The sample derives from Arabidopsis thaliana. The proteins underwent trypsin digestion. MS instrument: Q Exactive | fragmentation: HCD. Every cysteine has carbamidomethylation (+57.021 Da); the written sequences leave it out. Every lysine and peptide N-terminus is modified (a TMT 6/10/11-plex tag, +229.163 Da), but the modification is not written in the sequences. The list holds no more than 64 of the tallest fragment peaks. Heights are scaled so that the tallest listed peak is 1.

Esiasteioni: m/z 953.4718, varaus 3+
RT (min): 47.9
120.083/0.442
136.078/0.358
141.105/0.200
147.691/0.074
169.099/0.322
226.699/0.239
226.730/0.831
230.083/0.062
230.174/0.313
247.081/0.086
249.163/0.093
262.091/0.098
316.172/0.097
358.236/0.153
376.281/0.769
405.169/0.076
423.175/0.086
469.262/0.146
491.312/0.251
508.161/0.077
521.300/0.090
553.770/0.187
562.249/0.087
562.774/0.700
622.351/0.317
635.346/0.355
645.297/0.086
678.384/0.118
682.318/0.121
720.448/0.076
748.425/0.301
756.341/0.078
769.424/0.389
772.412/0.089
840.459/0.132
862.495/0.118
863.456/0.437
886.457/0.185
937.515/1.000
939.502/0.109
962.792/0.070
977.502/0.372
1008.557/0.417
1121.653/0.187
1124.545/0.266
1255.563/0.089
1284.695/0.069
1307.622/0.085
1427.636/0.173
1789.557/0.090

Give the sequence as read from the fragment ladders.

Precursor m/z 953.4718 at 3+ works out to 2857.394 Da neutral mass.

From a start of water plus a proton (19.018), the y ions read from the C-terminal end:
y1 376.281: +357.263 = K(+229.16)
y2 491.312: +115.031 = D
y3 622.351: +131.039 = M
y4 769.424: +147.073 = F
y5 840.459: +71.035 = A
y6 937.515: +97.056 = P
y7 1008.557: +71.042 = A
y8 1121.653: +113.096 = L/I
Delta (MH+ - last y): 1736.75 = a stretch that the mass alone does not identify

From the N-terminus, the b series, with one proton (1.007) as its origin:
b1 358.236: +357.229 = Q with the terminal +229.16
b2 521.300: +163.064 = Y
b3 635.346: +114.046 = N
b4 748.425: +113.079 = L/I
b5 863.456: +115.031 = D
b6 977.502: +114.046 = N
b7 1124.545: +147.043 = M(+15.99)
b? 1427.636: +303.091 = a stretch that the mass alone does not identify

From b 1427.636, y 1121.653 and the neutral mass: 310.12 = maybe F + Y; order not shown

Putting the steps together: QYNLDNM(+15.99){303.091}{310.12}LAPAFMDK. This is not a full sequence. L is written for L/I.

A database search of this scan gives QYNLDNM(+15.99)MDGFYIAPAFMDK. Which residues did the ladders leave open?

303.091: MDG, 303.089 by calculation
310.12: FY, 310.132 by calculation
Peptide mass: 2857.353 Da (calculated).

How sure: near certain, 98%
Peak assignments: [(376.281, "y1+"), (491.312, "y2+"), (622.351, "y3+"), (769.424, "y4+"), (840.459, "y5+"), (937.515, "y6+"), (469.262, "y6++"), (1008.557, "y7+"), (1121.653, "y8+"), (1284.695, "y9+"), (358.236, "b1+"), (521.300, "b2+"), (635.346, "b3+"), (748.425, "b4+"), (863.456, "b5+"), (977.502, "b6+"), (1124.545, "b7+"), (1427.636, "b10+"), (141.105, "internal AP-CO"), (169.099, "internal AP"), (230.083, "internal DN"), (247.081, "internal MD"), (262.091, "internal NM(+15.99)"), (316.172, "internal PAF"), (508.161, "internal DNM(+15.99)M"), (562.249, "internal PAFMD"), (120.083, "imm F"), (136.078, "imm Y"), (230.174, "cleaved tag")]